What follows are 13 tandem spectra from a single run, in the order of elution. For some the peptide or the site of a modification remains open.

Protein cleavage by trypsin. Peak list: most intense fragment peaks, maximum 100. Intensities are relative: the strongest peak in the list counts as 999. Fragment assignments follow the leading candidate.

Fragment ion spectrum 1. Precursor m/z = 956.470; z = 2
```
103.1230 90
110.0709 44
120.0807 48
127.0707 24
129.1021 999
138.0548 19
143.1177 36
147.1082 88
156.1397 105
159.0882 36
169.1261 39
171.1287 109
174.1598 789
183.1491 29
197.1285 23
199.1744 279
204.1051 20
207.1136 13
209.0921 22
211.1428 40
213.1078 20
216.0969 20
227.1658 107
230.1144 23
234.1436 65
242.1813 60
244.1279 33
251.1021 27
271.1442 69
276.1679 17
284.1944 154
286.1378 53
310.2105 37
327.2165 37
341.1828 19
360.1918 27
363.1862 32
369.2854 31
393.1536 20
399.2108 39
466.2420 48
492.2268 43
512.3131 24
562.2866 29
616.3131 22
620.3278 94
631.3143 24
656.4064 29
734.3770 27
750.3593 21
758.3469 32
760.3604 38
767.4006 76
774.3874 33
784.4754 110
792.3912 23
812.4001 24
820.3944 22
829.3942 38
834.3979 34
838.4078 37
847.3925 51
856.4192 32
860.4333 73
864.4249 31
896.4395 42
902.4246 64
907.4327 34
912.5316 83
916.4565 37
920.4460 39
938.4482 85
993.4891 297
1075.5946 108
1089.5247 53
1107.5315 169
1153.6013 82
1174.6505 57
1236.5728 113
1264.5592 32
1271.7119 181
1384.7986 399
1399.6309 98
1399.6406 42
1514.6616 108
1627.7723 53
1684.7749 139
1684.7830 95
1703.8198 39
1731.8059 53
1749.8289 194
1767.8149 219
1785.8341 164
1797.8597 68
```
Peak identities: 234.1436: y2+ +SK; 363.1862: y3+ +E; 492.2268: y4+ +E; 620.3278: y5+ +K; 767.4006: y6+ +F; 896.4395: y7+ +E; 993.4891: y8+ +P; 1107.5315: y9+ +N; 1236.5728: y10+ +E; 1399.6406: y11+ +Y; 1514.6616: y12+ +D; 1627.7723: y13+ +L; 1684.7749: y14+ +G; 1797.8597: y15+ +I; 284.1944: b3+ +IIG; 512.3131: b5+ +LD; 129.1021: y1-H2O+; 750.3593: y6-NH3+; 1089.5247: y9-H2O+; 286.1378: internal GLD; 120.0807: imm. F
Ranking:
  IIGLDYENPEFKEESK at M+1 (99%)
Modifications: none
Elemental formula: C86H131N19O30
Measured neutral mass: 1910.925 Da (M+1 peak)

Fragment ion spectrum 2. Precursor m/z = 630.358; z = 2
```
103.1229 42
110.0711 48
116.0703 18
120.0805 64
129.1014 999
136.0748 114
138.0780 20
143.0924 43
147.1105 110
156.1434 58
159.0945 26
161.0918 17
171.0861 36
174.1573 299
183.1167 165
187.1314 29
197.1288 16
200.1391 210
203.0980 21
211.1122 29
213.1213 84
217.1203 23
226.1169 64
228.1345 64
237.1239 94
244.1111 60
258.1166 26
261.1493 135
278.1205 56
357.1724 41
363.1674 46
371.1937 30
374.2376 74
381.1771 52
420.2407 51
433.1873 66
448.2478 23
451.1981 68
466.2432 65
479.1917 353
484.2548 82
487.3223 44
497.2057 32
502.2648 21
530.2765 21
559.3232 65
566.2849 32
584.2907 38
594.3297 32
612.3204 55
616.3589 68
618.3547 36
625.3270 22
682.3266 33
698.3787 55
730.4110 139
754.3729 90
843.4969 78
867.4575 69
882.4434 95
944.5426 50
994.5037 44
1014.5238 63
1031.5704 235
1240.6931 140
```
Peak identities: 147.1105: y1+ +K; 374.2376: y3+ +LN; 487.3223: y4+ +L; 616.3589: y5+ +E; 730.4110: y6+ +N; 843.4969: y7+ +L; 944.5426: y8+ +T; 1031.5704: y9+ +S; 228.1345: b2+ +QV; 129.1014: y1-H2O+; 625.3270: b6-H2O+; 754.3729: b7-H2O+; 867.4575: b8-H2O+; 200.1391: a2+
Ranking:
  QVSTLNELLNK at M+1 (99%)
Modifications: none
Elemental formula: C54H95N15O19
Measured neutral mass: 1258.701 Da (M+1 peak)

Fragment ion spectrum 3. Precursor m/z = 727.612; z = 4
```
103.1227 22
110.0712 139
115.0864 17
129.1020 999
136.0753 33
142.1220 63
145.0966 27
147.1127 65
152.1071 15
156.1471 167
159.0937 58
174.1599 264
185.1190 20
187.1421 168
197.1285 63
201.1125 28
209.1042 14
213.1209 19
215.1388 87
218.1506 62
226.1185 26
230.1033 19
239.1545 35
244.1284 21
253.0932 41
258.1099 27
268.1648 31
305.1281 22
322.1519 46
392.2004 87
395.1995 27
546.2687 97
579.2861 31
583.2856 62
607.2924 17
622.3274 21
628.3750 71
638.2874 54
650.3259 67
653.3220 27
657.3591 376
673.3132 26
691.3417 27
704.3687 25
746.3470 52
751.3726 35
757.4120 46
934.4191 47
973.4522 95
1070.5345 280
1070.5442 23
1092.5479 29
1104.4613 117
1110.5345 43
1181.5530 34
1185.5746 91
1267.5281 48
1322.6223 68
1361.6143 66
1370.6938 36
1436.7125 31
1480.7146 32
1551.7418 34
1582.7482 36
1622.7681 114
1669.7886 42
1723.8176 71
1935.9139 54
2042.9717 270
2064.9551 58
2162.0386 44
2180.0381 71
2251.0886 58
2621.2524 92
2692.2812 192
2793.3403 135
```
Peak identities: 147.1127: y1+ +K; 218.1506: y2+ +A; 628.3750: y6+; 757.4120: y7+ +E; 1070.5345: y10+ +PTD; 1185.5746: y11+ +D; 1322.6223: y12+ +H; 1582.7482: y14+ +PY; 1669.7886: y15+ +S; 973.4522: y17++ +YL; 2042.9717: y18+ +P; 2180.0381: y19+ +H; 2251.0886: y20+ +A; 2621.2524: y24+; 2692.2812: y25+ +A; 2793.3403: y26+ +T; 215.1388: b2+ +IT; 129.1020: y1-H2O+; 2162.0386: y19-H2O+; 197.1285: b2-H2O+; 268.1648: b3-H2O+; 187.1421: a2+; 226.1185: internal TAA-H2O; 244.1284: internal TAA; 258.1099: internal AAD; 110.0712: imm. H; 136.0753: imm. Y
Ranking:
  ITAADALAHPYLSPYHDPTDEPIAEAK at M+1 (99%)
Modifications: none
Elemental formula: C131H196N32O43
Measured neutral mass: 2906.419 Da (M+1 peak)

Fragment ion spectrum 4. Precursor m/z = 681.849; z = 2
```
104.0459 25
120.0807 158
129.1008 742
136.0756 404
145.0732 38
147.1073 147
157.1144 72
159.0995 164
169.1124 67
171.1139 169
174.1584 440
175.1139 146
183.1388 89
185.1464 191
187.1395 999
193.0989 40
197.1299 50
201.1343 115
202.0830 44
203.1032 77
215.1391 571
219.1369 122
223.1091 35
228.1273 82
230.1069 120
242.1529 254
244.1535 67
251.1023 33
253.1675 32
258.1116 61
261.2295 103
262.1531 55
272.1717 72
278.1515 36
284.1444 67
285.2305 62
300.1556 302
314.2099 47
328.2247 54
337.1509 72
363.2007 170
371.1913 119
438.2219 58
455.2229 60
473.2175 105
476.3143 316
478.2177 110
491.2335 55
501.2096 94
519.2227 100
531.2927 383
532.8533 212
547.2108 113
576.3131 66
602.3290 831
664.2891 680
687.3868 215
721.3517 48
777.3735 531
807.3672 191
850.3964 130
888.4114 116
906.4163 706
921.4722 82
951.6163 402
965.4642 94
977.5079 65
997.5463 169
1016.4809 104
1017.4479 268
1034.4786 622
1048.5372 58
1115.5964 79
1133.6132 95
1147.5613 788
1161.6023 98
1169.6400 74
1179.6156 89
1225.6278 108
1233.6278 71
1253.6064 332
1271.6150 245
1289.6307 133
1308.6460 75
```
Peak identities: 262.1531: y2+ +SR; 363.2007: y3+ +T; 664.2891: y6+ +GED; 777.3735: y7+ +L; 906.4163: y8+ +E; 1034.4786: y9+ +Q; 1147.5613: y10+ +L; 215.1391: b2+ +TI; 328.2247: b3+ +L; 888.4114: y8-H2O+; 1017.4479: y9-NH3+; 197.1299: b2-H2O+; 300.1556: internal ELG; 371.1913: internal LQE
Ranking:
  TILQELGEDTSR at M+1 (99%)
Modifications: none
Elemental formula: C56H96N16O23
Measured neutral mass: 1361.683 Da (M+1 peak)

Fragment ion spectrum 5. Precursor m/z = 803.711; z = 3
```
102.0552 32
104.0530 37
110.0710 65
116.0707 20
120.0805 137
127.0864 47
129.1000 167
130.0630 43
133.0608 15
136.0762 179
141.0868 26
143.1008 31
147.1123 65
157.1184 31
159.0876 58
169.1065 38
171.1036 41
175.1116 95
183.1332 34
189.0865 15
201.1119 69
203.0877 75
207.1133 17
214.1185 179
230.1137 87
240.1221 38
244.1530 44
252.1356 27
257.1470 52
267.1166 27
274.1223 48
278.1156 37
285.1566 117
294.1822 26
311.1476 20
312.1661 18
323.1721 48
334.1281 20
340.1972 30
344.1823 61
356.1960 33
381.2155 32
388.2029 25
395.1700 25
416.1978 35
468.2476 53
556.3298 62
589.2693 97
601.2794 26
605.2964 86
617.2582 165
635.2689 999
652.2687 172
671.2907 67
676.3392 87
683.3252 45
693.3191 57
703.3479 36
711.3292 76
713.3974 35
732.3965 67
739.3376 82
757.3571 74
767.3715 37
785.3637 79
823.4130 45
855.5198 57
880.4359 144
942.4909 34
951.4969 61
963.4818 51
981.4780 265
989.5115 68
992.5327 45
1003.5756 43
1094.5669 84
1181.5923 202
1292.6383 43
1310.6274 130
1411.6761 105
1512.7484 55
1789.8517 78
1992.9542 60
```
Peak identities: 147.1123: y1+ +K; 294.1822: y2+ +F; 381.2155: y3+ +S; 468.2476: y4+ +S; 605.2964: y5+ +H; 676.3392: y6+ +A; 823.4130: y7+ +F; 880.4359: y8+ +G; 981.4780: y9+ +T; 1094.5669: y10+ +I; 1181.5923: y11+ +S; 1310.6274: y12+ +E; 1411.6761: y13+ +T; 1512.7484: y14+ +T; 1789.8517: y16+ +YN; 214.1185: b3+ +GGV; 285.1566: b4+ +A; 416.1978: b5+ +M; 963.4818: y9-H2O+; 1292.6383: y12-H2O+; 388.2029: a5+; 274.1223: internal AMA; 334.1281: internal MAM; 102.0552: imm. E; 104.0530: imm. M; 110.0710: imm. H; 120.0805: imm. F; 136.0762: imm. Y
Ranking:
  GGVAMAMYNTTESITGFAHSSFK at M+2 (99%)
Modifications: none
Elemental formula: C105H159N27O34S2
Measured neutral mass: 2408.111 Da (M+2 peak)

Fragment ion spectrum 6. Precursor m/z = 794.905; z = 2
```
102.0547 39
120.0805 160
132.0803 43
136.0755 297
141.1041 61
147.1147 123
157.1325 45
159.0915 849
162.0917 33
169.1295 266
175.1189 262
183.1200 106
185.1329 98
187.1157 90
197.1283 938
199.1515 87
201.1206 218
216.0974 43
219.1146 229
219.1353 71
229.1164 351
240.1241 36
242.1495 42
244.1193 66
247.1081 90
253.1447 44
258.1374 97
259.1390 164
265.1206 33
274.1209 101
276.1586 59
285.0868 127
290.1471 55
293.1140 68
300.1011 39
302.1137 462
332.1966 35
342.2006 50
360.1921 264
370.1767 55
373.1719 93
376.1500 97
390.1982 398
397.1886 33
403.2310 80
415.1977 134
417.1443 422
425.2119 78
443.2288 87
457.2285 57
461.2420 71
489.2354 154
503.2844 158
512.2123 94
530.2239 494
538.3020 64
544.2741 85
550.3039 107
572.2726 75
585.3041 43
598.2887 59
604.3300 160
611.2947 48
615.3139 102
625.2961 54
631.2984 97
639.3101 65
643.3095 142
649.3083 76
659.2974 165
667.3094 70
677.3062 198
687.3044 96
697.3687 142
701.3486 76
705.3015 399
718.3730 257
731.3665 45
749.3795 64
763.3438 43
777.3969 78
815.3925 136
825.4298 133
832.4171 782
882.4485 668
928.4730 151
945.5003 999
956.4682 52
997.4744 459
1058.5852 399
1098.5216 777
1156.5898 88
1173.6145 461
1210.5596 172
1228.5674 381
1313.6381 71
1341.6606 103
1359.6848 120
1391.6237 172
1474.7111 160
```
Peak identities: 147.1147: y1+ +K; 276.1586: y2+ +E; 390.1982: y3+ +N; 503.2844: y4+ +I; 604.3300: y5+ +T; 718.3730: y6+ +N; 832.4171: y7+ +N; 945.5003: y8+ +L; 1058.5852: y9+ +I; 1173.6145: y10+ +D; 1359.6848: y11+ +W; 1474.7111: y12+ +D; 229.1164: b2+ +ID; 415.1977: b3+ +W; 530.2239: b4+ +D; 643.3095: b5+ +I; 373.1719: y3-NH3+; 701.3486: y6-NH3+; 815.3925: y7-NH3+; 928.4730: y8-NH3+; 1156.5898: y10-NH3+; 397.1886: b3-H2O+; 512.2123: b4-H2O+; 625.2961: b5-H2O+; 201.1206: a2+; 615.3139: a5+; 342.2006: internal DIL; 102.0547: imm. E; 159.0915: imm. W
Ranking:
  IDWDILNNTINEK at M+1 (99%)
Modifications: none
Elemental formula: C70H110N18O24
Measured neutral mass: 1587.795 Da (M+1 peak)

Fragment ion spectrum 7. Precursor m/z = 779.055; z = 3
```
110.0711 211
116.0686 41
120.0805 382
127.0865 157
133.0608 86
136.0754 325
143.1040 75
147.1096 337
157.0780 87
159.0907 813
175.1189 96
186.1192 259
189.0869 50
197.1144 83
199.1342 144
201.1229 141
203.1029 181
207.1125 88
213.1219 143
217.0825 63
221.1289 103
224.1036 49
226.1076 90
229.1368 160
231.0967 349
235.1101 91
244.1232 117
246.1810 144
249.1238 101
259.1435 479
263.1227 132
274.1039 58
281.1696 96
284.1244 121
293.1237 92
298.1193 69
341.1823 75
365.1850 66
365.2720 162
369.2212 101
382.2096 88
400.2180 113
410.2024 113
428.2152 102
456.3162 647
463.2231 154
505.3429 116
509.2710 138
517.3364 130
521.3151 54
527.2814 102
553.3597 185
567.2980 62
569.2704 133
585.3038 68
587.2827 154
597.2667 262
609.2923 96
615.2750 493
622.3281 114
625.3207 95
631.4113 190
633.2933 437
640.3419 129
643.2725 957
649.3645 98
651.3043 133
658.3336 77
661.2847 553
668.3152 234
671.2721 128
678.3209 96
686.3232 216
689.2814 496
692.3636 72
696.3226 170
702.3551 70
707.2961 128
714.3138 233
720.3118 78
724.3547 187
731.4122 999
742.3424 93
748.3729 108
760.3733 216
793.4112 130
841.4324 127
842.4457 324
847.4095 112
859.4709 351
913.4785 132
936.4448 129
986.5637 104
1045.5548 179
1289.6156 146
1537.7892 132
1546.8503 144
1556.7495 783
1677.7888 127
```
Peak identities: 246.1810: y2+ +VK; 456.3162: y4+ +PL; 731.4122: y7+ +GSM; 859.4709: y8+ +Q; 1045.5548: y9+ +W; 428.2152: b5+; 527.2814: b6+ +V; 1289.6156: b13+; 842.4457: y8-NH3+; 224.1036: b3-H2O+; 410.2024: b5-H2O+; 509.2710: b6-H2O+; 127.0865: a2+; 400.2180: a5+; 274.1039: internal TGD; 120.0805: imm. F; 159.0907: imm. W
Ranking:
  GPSSVVITGDFDNWQGSMPLVK at M+1 (90%)
Modifications: none
Elemental formula: C104H160N26O33S
Measured neutral mass: 2334.143 Da (M+1 peak)

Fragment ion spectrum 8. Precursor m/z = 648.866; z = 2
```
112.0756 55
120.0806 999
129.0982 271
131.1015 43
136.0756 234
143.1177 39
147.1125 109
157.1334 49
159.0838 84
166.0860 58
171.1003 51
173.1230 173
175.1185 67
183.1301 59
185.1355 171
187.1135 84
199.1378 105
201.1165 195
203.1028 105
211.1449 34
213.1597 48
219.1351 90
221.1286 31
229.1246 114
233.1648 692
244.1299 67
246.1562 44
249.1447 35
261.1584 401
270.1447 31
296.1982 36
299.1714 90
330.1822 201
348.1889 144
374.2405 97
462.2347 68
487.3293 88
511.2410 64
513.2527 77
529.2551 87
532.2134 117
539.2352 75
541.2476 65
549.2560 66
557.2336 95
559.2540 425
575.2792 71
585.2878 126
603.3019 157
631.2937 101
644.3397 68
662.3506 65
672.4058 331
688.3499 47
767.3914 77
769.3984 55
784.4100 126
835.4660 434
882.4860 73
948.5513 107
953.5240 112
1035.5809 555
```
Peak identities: 147.1125: y1+ +K; 374.2405: y3+ +IN; 487.3293: y4+ +L; 261.1584: b2+ +FL; 662.3506: b6+; 1035.5809: b9+ +FLI; 244.1299: y2-NH3+; 644.3397: b6-H2O+; 233.1648: a2+; 120.0806: imm. F
Ranking:
  FLAKSDFLINK at M+1 (90%)
Modifications: none
Elemental formula: C62H98N14O16
Measured neutral mass: 1295.717 Da (M+1 peak)

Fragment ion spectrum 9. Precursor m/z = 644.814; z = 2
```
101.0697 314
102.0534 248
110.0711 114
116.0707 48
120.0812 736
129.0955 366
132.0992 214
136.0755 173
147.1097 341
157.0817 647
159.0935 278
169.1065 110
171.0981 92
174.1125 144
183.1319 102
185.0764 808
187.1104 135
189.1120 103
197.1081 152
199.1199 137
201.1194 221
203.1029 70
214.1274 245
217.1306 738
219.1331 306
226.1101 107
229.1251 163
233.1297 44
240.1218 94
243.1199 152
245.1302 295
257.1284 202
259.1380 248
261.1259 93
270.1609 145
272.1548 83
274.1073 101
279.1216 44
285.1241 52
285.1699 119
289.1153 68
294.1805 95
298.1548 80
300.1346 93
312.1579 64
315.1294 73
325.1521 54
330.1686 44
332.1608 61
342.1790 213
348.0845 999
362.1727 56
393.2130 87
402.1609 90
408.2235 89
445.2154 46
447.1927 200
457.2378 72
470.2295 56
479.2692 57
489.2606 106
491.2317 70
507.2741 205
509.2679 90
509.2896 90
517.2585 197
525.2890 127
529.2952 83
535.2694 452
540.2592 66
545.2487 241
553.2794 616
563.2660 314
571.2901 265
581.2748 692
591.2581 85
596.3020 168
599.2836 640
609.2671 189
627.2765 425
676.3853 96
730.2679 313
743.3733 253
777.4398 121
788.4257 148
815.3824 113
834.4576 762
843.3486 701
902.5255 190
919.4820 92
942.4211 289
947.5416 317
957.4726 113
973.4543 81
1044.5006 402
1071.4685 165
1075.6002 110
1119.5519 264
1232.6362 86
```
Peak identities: 294.1805: y2+ +FK; 408.2235: y3+ +N; 509.2679: y4+ +T; 596.3020: y5+ +S; 743.3733: y6+ +F; 957.4726: y8+ +DV; 1044.5006: y9+ +S; 245.1302: b2+ +[+26.0157]-FA; 332.1608: b3+ +S; 447.1927: b4+ +D; 470.2295: y8-H2O++; 217.1306: a2+; 120.0812: imm. F
Ranking:
  [+26.0157]-FASDVFSTNFK (70%)
Measured neutral mass: 1287.613 Da

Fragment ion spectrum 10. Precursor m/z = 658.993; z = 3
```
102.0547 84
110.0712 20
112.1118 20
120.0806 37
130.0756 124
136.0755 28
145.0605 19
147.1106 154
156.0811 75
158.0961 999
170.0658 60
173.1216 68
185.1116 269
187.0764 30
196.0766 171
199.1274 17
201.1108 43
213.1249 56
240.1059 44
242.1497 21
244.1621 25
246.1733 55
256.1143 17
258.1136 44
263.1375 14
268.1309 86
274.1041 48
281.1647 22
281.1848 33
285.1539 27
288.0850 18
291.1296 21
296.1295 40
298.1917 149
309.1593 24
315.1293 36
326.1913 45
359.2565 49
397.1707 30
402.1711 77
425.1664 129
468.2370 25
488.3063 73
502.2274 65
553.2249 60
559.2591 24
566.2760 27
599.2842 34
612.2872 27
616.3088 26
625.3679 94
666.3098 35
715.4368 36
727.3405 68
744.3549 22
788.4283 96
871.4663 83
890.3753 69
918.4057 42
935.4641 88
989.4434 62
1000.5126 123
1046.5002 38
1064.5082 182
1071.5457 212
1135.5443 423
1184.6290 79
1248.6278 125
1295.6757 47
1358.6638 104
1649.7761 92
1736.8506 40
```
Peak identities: 147.1106: y1+ +K; 488.3063: y4+ +ELV; 625.3679: y5+ +H; 788.4283: y6+ +Y; 935.4641: y7+ +M[+15.9949]; 468.2370: y7++; 1064.5082: y8+ +E; 1135.5443: y9+ +A; 1248.6278: y10+ +L; 1649.7761: y14+; 326.1913: b2+ +[+26.0157]-WL; 599.2842: b5+ +SGE; 727.3405: b6+ +Q; 871.4663: y7-CH4SO+; 1000.5126: y8-CH4SO+; 1046.5002: y8-H2O+; 1071.5457: y9-CH4SO+; 1184.6290: y10-CH4SO+; 616.3088: y10-NH3++; 1358.6638: y11-H2O+; 744.3549: y12-H2O++; 298.1917: a2+; 274.1041: internal SGE; 315.1293: internal GEQ; 102.0547: imm. E; 110.0712: imm. H; 136.0755: imm. Y
Ranking:
  [+26.0157]-WLSGEQLAEM[+15.9949]YHELVK (85%)
Modifications: an acetaldehyde adduct on the N-terminus and oxidation on M10
Measured neutral mass: 1973.957 Da

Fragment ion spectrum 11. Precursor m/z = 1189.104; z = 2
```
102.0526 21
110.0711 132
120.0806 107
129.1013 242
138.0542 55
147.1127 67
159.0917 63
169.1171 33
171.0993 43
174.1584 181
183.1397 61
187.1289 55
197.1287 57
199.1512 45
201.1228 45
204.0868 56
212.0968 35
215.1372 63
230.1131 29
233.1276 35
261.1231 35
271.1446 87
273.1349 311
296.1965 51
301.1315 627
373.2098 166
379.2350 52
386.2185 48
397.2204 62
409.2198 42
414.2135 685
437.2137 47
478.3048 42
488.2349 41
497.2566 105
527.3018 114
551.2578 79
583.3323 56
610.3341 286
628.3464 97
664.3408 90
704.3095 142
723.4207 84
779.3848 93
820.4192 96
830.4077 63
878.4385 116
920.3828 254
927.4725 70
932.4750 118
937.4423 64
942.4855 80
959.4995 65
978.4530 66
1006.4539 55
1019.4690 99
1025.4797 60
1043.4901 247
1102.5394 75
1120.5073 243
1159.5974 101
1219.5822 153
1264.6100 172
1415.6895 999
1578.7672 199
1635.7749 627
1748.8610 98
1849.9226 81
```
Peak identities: 147.1127: y1+ +K; 373.2098: y3+ +PE; 488.2349: y4+ +D; 704.3095: y6+ +SE; 920.3828: y8+ +SE; 1019.4690: y9+ +V; 1120.5073: y10+ +T; 1219.5822: y11+ +V; 1415.6895: y13+ +PV; 1578.7672: y14+ +Y; 1635.7749: y15+ +G; 1748.8610: y16+ +I; 1849.9226: y17+ +T; 301.1315: b2+ +NW; 414.2135: b3+ +I; 527.3018: b4+ +L; 628.3464: b5+ +T; 129.1013: y1-H2O+; 610.3341: b5-H2O+; 723.4207: b6-H2O+; 273.1349: a2+; 386.2185: a3+; 197.1287: internal PV; 201.1228: internal VT; 215.1372: internal LT; 233.1276: internal YP-CO; 261.1231: internal YP; 296.1965: internal PVV; 159.0917: imm. W
Ranking:
  NWILTIGYPVVTVSESEDPEK at M+1 (99%)
Modifications: none
Elemental formula: C108H166N24O36
Measured neutral mass: 2376.193 Da (M+1 peak)

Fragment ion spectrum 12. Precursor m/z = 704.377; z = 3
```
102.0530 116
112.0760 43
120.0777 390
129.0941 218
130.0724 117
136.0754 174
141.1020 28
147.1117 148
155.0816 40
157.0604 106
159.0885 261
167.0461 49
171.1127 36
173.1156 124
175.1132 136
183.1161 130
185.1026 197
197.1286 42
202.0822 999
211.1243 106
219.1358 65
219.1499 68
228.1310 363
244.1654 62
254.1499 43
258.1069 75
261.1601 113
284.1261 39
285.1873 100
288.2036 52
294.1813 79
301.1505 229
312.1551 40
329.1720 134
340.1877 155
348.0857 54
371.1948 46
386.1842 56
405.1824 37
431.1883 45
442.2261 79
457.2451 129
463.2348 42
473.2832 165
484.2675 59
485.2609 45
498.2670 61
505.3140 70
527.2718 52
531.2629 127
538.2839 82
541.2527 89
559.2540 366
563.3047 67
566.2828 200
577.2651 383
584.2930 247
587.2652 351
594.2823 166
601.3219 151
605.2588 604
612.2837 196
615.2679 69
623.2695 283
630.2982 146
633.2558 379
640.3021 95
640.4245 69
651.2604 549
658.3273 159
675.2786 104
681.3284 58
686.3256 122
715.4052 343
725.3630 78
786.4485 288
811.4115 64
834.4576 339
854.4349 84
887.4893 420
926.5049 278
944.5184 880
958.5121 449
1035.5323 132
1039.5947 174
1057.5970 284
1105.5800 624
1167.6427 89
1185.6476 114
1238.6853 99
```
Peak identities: 288.2036: y2+ +LR; 473.2832: y4+ +NA; 715.4052: y6+ +EL; 786.4485: y7+ +A; 887.4893: y8+ +T; 944.5184: y9+ +G; 1057.5970: y10+ +L; 1185.6476: y11+ +Q; 228.1310: b2+ +IN; 854.4349: b7+; 926.5049: y9-H2O+; 1039.5947: y10-H2O+; 1167.6427: y11-H2O+; 1238.6853: y12-H2O+; 834.4576: y15-NH3++; 312.1551: b3-NH3+; 1035.5323: b9-H2O+; 340.1877: internal PEL; 725.3630: internal PELWAQ; 102.0530: imm. E
Ranking:
  INTPELWAQLGTAELNALR at M+1 (90%)
Modifications: none
Elemental formula: C94H152N26O29
Measured neutral mass: 2110.109 Da (M+1 peak)

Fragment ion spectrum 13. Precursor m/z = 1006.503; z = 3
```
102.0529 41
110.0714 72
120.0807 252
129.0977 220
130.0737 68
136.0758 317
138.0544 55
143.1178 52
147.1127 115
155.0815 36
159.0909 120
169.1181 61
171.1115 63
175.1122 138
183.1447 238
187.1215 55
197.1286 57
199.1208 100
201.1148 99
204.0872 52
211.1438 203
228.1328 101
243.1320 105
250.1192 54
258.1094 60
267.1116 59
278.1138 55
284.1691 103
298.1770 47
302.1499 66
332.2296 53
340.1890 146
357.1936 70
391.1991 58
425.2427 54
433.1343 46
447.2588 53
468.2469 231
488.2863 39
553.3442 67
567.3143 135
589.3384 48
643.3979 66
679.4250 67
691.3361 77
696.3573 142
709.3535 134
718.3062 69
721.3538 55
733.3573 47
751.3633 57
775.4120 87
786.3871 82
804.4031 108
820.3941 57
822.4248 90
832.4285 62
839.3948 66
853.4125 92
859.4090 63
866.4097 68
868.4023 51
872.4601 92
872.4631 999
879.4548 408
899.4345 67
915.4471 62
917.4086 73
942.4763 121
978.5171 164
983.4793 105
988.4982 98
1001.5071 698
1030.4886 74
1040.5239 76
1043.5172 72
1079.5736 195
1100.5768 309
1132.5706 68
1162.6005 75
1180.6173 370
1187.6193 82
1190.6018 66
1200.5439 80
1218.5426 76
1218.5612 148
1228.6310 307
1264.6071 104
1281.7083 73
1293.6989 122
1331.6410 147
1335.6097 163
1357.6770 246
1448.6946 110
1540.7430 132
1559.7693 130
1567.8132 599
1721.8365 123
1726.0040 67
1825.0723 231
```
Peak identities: 488.2863: y4+; 589.3384: y5+ +T; 775.4120: y6+ +W; 872.4631: y7+ +P; 1001.5071: y8+ +E; 1100.5768: y9+ +V; 1228.6310: y10+ +Q; 1357.6770: y11+ +E; 1567.8132: y13+ +PL; 171.1115: b2+ +GL; 804.4031: b7+; 1335.6097: b12+; 1448.6946: b13+ +I; 983.4793: y8-H2O+; 832.4285: y14-NH3++; 915.4471: b8-H2O+; 143.1178: a2+; 340.1890: internal PLE; 468.2469: internal PLEQ; 567.3143: internal PLEQV; 696.3573: internal PLEQVE; 136.0758: imm. Y; 159.0909: imm. W
Ranking:
  GLLELDYEESDAIPLEQVEPWTEIAR at M+2 (90%)
Modifications: none
Elemental formula: C135H207N31O47
Measured neutral mass: 3016.487 Da (M+2 peak)